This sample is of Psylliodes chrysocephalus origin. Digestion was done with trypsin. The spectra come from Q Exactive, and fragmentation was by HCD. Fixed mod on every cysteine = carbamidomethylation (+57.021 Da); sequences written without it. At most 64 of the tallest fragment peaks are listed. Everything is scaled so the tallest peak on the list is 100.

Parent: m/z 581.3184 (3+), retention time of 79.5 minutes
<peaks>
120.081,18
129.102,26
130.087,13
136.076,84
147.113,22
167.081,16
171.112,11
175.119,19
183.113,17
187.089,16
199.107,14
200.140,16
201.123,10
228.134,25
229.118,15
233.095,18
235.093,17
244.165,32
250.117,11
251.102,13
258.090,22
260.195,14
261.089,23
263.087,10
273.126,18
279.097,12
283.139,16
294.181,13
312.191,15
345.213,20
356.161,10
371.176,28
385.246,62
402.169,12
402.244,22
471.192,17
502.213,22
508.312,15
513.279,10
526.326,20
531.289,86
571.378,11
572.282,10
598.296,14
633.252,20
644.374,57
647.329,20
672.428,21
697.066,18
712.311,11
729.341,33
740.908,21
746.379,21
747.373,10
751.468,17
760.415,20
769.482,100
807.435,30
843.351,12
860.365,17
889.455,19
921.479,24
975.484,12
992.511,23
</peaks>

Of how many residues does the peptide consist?
15 residues long.

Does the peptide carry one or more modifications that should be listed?
Negative.

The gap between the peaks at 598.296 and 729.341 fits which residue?
The gap amounts to 131.045; the matching residue is methionine (M) at residue mass 131.040.

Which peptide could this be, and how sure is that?
1. LNPCLMMIPTLLTPK 0.99

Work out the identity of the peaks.
mz,ion
147.11,y1
244.17,y2
345.21,y3
571.38,y5
672.43,y6
769.48,y7
385.25,y7^2
228.13,b2
598.30,b5
729.34,b6
129.10,y1-18
130.09,y1-17
751.47,y7-18
712.31,b6-17
843.35,b7-17
200.14,a2
294.18,internal-IPT-18
312.19,internal-IPT
371.18,internal-PCL
502.21,internal-PCLM
526.33,internal-PTLLT
633.25,internal-PCLMM
Another precursor seems to contribute: EMIDYVANYLENIR [z=3] - y1 175.12, b2 261.09, y3 402.24, y4 531.29, y5 644.37, y6 807.44, y7 921.48, y8 992.51